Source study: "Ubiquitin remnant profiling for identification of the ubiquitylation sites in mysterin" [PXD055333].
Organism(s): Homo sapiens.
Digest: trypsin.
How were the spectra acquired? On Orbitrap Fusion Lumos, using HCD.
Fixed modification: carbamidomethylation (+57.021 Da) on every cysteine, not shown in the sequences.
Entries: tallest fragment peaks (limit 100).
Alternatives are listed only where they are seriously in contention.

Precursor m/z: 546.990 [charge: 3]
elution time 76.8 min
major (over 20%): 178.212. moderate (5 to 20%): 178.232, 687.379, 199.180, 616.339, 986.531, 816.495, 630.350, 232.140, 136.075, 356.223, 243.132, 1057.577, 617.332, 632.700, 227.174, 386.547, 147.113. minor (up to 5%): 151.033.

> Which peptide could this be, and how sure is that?
LIELLAGK[+114.0429]AGVLDGR
Conf.: very strong, 99%

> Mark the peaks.
m/z 199.180: a2
m/z 227.174: b2
m/z 232.140: y2
m/z 356.223: b3
m/z 616.339: y6
m/z 687.379: y7
m/z 986.531: y9
m/z 1057.577: y10

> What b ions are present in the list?
b2 and b3.